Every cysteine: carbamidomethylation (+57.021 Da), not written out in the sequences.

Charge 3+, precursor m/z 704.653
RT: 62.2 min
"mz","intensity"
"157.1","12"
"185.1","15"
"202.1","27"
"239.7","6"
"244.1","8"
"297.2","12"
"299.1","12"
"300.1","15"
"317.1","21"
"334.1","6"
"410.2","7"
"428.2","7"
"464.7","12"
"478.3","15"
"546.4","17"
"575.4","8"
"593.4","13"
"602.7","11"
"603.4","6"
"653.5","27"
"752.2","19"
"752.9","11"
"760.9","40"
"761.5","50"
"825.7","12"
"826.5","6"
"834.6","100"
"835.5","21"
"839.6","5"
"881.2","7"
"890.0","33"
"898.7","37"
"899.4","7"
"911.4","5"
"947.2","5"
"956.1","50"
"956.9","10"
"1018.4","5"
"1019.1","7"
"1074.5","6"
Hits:
- SNDQFNTTIYGYDDRFR, 0.99
Modifications: none | Formula: C92H130N26O32 | Monoisotopic mass: 2110.9344 Da | Bonds covered: 9 of 16 | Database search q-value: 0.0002 | Observed mass: 2110.937 Da
Peak labels: y1-H2O 157.1, b2-NH3 185.1, b2 202.1, y3++ 239.7, b3-H2O 299.1, b3-NH3 300.1, b3 317.1, b4-NH3 428.2, y7++ 464.7, y3 478.3, y8++ 546.4, y4-H2O or b5-NH3 575.4, y4 593.4, y9++ 602.7, y10++ 653.5, y13-H2O++ 825.7, y13++ 834.6, y14++ 898.7, y7-NH3 911.4, y15-H2O++ 947.2, y15++ 956.1, y8-NH3 1074.5

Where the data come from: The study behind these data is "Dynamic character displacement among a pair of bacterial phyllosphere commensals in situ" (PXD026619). Species listed for the study: Rhizobium sp. Leaf68 and Sphingomonas sp. Leaf257. For digestion, trypsin was used. Mass spectrometer: Orbitrap Fusion. Fragmentation method: HCD. Fragment m/z values are accurate only to about 0.5.